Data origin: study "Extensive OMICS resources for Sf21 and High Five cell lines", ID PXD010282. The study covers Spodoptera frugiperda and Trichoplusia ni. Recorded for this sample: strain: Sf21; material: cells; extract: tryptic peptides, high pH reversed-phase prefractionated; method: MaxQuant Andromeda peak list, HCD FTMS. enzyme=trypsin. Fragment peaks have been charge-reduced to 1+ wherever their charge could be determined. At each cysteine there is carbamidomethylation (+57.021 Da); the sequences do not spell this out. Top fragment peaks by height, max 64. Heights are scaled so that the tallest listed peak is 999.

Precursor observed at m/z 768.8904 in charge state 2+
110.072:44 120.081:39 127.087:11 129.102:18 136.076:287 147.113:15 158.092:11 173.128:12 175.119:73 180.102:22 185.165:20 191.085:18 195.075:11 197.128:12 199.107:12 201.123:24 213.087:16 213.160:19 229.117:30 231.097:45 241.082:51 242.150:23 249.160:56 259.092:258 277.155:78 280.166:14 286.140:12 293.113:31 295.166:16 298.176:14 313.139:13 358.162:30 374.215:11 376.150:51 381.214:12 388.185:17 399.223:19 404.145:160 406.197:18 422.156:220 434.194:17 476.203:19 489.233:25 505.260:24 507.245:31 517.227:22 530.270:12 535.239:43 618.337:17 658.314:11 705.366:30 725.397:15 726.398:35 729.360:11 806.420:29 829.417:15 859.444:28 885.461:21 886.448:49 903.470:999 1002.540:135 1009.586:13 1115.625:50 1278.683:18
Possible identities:
1. EEYLVPTSLMQAR - 99%
PTMs: none
Calculated monoisotopic mass: 1535.7654 Da
Share of listed intensity explained: 84%
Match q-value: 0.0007
Peak identities: [(136.076, "Imm-Y"), (158.092, "y1-NH3"), (173.128, "int SL-CO"), (175.119, "y1"), (185.165, "int LV-CO"), (197.128, "int VP"), (199.107, "int PT"), (201.123, "int SL"), (213.160, "int LV"), (231.097, "a2"), (241.082, "b2-H2O"), (249.160, "int YL-CO"), (259.092, "b2"), (277.155, "int YL"), (280.166, "int VPT-H2O"), (286.140, "int PTS"), (293.113, "int EY"), (298.176, "int VPT"), (374.215, "y3"), (388.185, "int EYL-H2O"), (399.223, "int PTSL"), (404.145, "b3-H2O"), (406.197, "int EYL"), (422.156, "b3"), (505.260, "y4"), (507.245, "a4"), (517.227, "b4-H2O"), (535.239, "b4"), (618.337, "y5"), (705.366, "y6"), (806.420, "y7"), (885.461, "y8-H2O"), (886.448, "y8-NH3"), (903.470, "y8"), (1002.540, "y9"), (1115.625, "y10"), (1278.683, "y11")]